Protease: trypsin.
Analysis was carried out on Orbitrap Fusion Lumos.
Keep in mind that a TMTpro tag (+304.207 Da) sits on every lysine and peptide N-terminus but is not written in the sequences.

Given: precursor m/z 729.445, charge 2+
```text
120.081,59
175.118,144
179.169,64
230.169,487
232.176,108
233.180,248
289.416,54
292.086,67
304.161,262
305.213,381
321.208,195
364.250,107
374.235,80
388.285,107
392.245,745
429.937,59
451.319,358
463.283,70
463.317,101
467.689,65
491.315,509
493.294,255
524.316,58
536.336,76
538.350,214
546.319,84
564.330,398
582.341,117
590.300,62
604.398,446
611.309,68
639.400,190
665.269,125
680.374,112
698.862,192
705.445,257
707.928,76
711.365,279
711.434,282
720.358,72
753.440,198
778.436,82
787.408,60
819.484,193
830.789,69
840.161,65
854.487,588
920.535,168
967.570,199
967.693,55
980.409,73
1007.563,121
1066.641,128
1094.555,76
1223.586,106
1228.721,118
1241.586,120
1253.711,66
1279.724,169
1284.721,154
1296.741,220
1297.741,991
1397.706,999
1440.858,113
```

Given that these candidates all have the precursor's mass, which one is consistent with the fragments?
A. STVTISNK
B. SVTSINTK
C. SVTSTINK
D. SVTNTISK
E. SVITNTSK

E

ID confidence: very high
Annotation:
intact tag	305.213
a1	364.250
b1	392.245
y1	451.319
a2	463.317
b2	491.315
y2	538.350
b3	604.398
y3	639.400
b4	705.445
y4	753.440
b5	819.484
y5	854.487
b6	920.535
y6	967.570
b7	1007.563
y7	1066.641